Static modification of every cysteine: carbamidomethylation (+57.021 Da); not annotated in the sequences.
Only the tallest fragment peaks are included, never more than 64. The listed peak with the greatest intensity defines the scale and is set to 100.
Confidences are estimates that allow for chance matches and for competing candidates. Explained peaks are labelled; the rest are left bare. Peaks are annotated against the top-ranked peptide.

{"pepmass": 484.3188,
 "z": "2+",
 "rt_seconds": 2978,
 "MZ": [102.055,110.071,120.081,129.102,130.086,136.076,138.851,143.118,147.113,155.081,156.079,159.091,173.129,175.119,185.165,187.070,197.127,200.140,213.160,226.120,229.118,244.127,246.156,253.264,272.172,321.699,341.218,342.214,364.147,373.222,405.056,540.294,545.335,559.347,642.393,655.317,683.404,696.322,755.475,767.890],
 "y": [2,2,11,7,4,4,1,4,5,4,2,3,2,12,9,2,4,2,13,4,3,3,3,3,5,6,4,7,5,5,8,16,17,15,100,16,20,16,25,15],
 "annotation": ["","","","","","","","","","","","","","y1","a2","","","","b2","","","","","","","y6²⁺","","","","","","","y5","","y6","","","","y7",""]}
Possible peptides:
1) VLLPTVLGR, very high, 99%
Modified residues: none
Calculated monoisotopic mass: 966.6226 Da
Error: +0.5 ppm
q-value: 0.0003
Measured neutral mass: 966.623 Da

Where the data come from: In terms of species, the sample is from Chlamydomonas reinhardtii. Recorded for this sample: material: cells, membrane-enriched pellet; treatment: control (UV-B blocked); time: 16 h; medium: High Salt Medium. The digesting enzyme was trypsin. For these measurements the instrument was Q Exactive HF.